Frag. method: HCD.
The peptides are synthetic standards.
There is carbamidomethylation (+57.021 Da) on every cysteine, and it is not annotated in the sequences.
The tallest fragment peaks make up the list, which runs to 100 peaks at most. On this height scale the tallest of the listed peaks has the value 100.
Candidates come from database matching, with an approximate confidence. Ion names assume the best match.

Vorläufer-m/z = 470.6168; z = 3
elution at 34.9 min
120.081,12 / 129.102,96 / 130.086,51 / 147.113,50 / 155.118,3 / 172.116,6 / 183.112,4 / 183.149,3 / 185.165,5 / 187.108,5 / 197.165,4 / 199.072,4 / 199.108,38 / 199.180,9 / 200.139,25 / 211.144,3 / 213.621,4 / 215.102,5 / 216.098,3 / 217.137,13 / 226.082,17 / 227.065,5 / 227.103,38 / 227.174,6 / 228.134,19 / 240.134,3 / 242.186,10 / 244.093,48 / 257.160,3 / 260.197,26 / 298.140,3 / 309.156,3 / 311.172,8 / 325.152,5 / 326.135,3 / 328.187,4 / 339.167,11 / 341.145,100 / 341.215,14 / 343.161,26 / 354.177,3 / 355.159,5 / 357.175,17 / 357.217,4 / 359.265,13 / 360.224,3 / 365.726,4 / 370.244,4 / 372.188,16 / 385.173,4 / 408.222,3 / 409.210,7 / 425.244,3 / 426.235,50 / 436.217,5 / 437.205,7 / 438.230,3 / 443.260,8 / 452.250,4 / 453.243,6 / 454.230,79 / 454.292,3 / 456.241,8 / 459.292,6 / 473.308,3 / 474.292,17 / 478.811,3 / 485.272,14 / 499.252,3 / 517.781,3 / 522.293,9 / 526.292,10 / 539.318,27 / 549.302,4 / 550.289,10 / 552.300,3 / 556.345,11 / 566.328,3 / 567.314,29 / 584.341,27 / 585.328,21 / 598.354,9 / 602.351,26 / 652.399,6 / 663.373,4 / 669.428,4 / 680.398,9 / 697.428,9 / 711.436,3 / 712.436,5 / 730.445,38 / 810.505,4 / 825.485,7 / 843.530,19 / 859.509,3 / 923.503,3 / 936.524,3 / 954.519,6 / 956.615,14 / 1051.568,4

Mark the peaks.
129.102 is y1-H2O, 130.086 is y1-NH3, 147.113 is y1, 187.108 is int(DV-CO), 199.108 is a2, 199.180 is int(IL-CO), 200.139 is int(NI-CO), 215.102 is int(DV), 216.098 is int(EN-CO), 226.082 is int(EN-H2O), 227.103 is b2, 227.174 is int(IL), 228.134 is int(NI), 242.186 is y2-H2O, 244.093 is int(EN), 257.160 is int(KQ), 260.197 is y2, 328.187 is int(DVL), 339.167 is int(ENI-H2O), 341.145 is b3, 343.161 is int(QDV), 357.175 is int(ENI), 357.217 is y6-NH3++, 359.265 is y3, 365.726 is y6++, 370.244 is int(IKQ), 372.188 is int(KQD), 426.235 is a4, 436.217 is b4-H2O, 437.205 is b4-NH3, 454.230 is b4, 474.292 is y4, 478.811 is y8++, 485.272 is int(IKQD), 517.781 is b9-NH3++, 526.292 is b9++, 539.318 is a5, 549.302 is b5-H2O, 550.289 is b5-NH3, 567.314 is b5, 584.341 is y5-H2O, 585.328 is y5-NH3, 602.351 is y5, 652.399 is a6, 663.373 is b6-NH3, 680.398 is b6, 712.436 is y6-H2O, 730.445 is y6, 843.530 is y7, 956.615 is y8

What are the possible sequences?
PENILIKQDVLK
P(correct): 99%

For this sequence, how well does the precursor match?
Calculation gives m/z 470.6169, hence an error of -0.3 ppm.

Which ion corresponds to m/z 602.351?
m/z 602.351, ion y5, the last 5 residues (QDVLK), charge 1+.

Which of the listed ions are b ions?
b2, b3, b4, b5, b6 and b9.